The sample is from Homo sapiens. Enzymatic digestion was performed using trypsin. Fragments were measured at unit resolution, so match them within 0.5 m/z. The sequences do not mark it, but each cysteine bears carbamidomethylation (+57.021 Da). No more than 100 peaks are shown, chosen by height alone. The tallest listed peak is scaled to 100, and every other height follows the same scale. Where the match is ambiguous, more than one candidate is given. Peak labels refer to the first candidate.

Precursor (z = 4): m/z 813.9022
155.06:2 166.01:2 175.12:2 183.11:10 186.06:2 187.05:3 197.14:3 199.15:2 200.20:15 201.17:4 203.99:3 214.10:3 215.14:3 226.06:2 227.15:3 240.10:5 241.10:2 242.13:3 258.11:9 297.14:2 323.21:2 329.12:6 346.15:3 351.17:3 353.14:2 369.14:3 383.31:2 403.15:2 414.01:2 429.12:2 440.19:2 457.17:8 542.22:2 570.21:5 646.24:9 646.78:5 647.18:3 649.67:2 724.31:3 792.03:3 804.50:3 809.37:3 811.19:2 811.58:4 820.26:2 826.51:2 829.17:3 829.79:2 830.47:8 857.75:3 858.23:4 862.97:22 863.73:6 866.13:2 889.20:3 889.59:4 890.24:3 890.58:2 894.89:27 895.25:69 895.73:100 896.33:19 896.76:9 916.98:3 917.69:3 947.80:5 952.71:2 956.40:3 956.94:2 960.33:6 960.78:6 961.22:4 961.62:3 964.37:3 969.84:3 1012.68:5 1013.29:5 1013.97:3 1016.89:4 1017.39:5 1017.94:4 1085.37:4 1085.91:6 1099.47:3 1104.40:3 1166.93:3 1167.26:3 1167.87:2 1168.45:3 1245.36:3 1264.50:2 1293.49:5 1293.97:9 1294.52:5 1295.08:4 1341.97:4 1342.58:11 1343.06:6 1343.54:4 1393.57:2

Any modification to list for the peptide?
No, there is none to report.

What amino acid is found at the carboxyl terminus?
R (arginine).

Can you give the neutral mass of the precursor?
Evaluating 4 × (m/z − 1.00728) gives 3251.580 Da.

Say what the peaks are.
175.12: y(1), 183.11: b(2)-NH3, 200.20: b(2), 329.12: b(3), 403.15: y(3), 457.17: b(4), 570.21: b(5), 646.24: y(10)(2+), 830.47: y(21)(3+) or y(6)-H2O, 862.97: y(22)(3+), 895.25: y(23)(3+), 916.98: y(15)(2+), 1293.97: y(22)(2+), 1342.58: y(23)(2+)

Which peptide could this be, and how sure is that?
AQEQIPPGVYHISLVLTDSQNNRCEMPR 99%

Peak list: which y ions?
y1, y3, y10, y15, y22 and y23.